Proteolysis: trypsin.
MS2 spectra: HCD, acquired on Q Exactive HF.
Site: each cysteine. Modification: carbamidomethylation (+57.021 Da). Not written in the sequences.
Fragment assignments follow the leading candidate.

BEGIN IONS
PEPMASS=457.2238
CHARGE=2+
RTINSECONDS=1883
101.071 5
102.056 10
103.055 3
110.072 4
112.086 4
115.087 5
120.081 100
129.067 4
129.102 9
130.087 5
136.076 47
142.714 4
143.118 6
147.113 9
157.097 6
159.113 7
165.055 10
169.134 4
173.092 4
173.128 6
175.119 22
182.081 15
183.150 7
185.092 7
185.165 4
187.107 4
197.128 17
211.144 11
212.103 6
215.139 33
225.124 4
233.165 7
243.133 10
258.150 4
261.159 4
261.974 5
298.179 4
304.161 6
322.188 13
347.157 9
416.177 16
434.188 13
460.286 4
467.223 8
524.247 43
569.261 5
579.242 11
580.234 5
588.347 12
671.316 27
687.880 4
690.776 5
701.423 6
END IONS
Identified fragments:
102.056  a1+
112.086  R-NH3 immonium
120.081  F immonium
136.076  Y immonium
175.119  y1+
215.139  a2+
225.124  b2-H2O+
233.165  internal LF-CO
243.133  b2+
261.159  internal LF
304.161  y2+
467.223  y3+
524.247  y4+
671.316  y5+
What it could be:
- ELFGYER (confidence 98%)
Mods: none
Elemental formula: C42H60N10O13
Calculated mass: 912.4341 Da
Explained intensity: 54%
Residues the ladder does not order: E1-L2